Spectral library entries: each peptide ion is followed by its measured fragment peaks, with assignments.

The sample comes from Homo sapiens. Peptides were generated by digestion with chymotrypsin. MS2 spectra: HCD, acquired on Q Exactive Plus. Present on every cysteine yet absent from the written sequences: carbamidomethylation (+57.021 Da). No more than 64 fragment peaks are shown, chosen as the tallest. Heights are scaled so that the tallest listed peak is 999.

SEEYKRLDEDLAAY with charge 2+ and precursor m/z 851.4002
129.102 73
136.076 226 Imm-Y
143.081 140 int AA
165.054 90
182.081 696 y1
185.128 88 int LA
189.087 467 a2
201.123 112 int LD-CO
217.081 827 b2
229.118 125 int LD
231.097 105
245.076 97 int DE
253.118 538 y2
300.155 102 int DLA
346.124 447 b3
360.102 124 int DED
511.250 121 b8²⁺
546.767 97
575.772 153 b9²⁺
611.287 94
617.309 84
624.280 183 b10-H2O²⁺
629.290 78
633.285 999 b10²⁺
645.309 130
646.294 150
659.798 100
666.825 80
668.803 620
675.829 465
680.821 140 b11-H2O²⁺
689.827 445 b11²⁺
702.341 76
702.837 180
704.322 176
711.347 565
716.339 213 b12-H2O²⁺
725.345 849 b12²⁺
738.349 76
746.867 241
751.859 120 b13-H2O²⁺
760.863 479 b13²⁺
793.383 97 b6
906.464 76 b7
941.499 106
1012.533 80
1021.493 251 b8
1033.531 77
1040.527 74
1058.534 201
1065.518 79 y9
1104.563 126
1150.534 133 b9
1162.573 91
1175.600 81 y10-H2O
1233.610 162
1247.554 93 b10-H2O
1265.563 357 b10
1304.646 104
1336.602 86
1378.652 201 b11
1421.686 111 a12
1449.684 270 b12
1520.727 87 b13
Conf.: high, 99%

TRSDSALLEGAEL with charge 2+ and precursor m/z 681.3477
101.071 142 int GA-CO
102.055 406 Imm-E
104.053 93
110.072 84
120.081 221
129.066 286 int GA
129.102 820
130.050 86
132.102 261 y1
136.076 91
147.076 93
166.086 72
173.092 86 int AE-CO
173.128 69
182.081 83
185.164 56
187.071 78 int EG
197.128 219
200.139 139
201.087 264 int AE
201.123 113
210.025 98
212.103 88
225.098 55
229.154 368
239.095 67
240.133 99
242.150 59
243.133 999 y2-H2O
248.160 113
251.105 67
258.108 295 int EGA
261.144 159 y2
300.154 147 int LEG
352.014 133
366.185 104 b7²⁺
369.140 92
371.192 113 y4-H2O
387.149 113 int EGAE
409.213 70
422.729 191 b8²⁺
459.216 91
487.251 166 b9²⁺
500.235 77 y5-H2O
501.764 70
506.759 83 b10-H2O²⁺
515.761 216 b10²⁺
518.243 66 y5
618.283 186 b6
702.384 81
703.374 156 a7
731.366 880 b7
816.457 160 a8
817.439 77
844.451 663 b8
917.433 79
945.507 87
973.493 607 b9
988.464 55
1030.514 379 b10
1073.556 317 a11
1101.552 535 b11
1230.589 164 b12
1231.576 57
Conf.: high, 99%

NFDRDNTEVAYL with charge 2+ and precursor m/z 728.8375
101.071 64
102.055 84 Imm-E
104.053 51
110.071 109
119.049 43
120.081 128 Imm-F
129.102 439
132.102 74 y1
136.076 999 Imm-Y
141.102 41
159.091 55
166.086 55
171.112 46 int VA
173.128 44
182.080 79
188.070 56
195.087 77
199.107 41
199.180 102
201.124 69 int EV-CO
205.097 49
207.112 182 int AY-CO
210.025 262
217.081 47
227.102 55
227.175 78
229.118 41 int EV
234.123 47 a2
235.108 117 int AY
240.134 85
258.145 39
262.118 49 b2
263.139 45
293.112 39
295.165 374 y2
403.200 37
464.726 42
478.721 37
487.701 107 b8-H2O²⁺
488.195 77 b8-NH3²⁺
496.705 124 b8²⁺
535.266 40
537.237 45 b9-H2O²⁺
537.730 59 b9-NH3²⁺
546.238 88 b9²⁺
586.142 45
597.392 37
622.819 44
700.398 44
710.382 38
714.854 42
720.369 43
863.361 49 b7
871.433 143
958.455 41
964.409 38 a8
992.404 410 b8
1063.457 51
1069.518 53
1091.475 158 b9
1134.515 155 a10
1162.511 562 b10
1243.613 49
1325.553 37
Conf.: high, 99%